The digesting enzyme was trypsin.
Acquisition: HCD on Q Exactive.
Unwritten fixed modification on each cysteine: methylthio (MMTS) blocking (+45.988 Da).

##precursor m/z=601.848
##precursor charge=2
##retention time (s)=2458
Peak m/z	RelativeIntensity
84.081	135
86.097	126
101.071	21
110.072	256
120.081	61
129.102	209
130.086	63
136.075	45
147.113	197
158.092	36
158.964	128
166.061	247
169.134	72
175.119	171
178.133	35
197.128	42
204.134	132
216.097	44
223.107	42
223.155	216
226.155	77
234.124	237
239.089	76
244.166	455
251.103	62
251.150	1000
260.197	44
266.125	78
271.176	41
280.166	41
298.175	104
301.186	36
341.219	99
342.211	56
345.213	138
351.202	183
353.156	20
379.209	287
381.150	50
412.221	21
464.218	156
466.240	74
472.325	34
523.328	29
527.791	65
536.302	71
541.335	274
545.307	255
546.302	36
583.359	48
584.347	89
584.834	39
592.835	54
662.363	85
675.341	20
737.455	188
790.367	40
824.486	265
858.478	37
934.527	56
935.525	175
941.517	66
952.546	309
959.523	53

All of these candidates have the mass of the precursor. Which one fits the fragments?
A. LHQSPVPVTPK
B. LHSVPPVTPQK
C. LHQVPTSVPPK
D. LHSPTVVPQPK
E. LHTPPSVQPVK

A; LHQSPVPVTPK. How many b and y ions match? 14 for A, 4 for B, 9 for C, 6 for D and 5 for E.

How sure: almost certain
Peaks accounted for:
y1: 147.113
y2: 244.166
y3: 345.213
y5: 541.335
y7: 737.455
y8: 824.486
y9: 952.546
y10 2+: 545.307
b2: 251.150
b3: 379.209
b4: 466.240
b6: 662.363
b8: 858.478
b9: 959.523
y1-H2O: 129.102
y1-NH3: 130.086
y2-H2O: 226.155
y5-H2O: 523.328
y9-H2O: 934.527
y9-NH3: 935.525
y10-H2O 2+: 536.302
b9-H2O: 941.517
a2: 223.155
internal PV-CO: 169.134
internal PV: 197.128
internal QS: 216.097
internal HQ: 266.125
internal PVT-H2O: 280.166
internal PVT: 298.175
internal HQS: 353.156
internal QSPV: 412.221
immonium K-NH3: 84.081
immonium L/I: 86.097
immonium Q: 101.071
immonium H: 110.072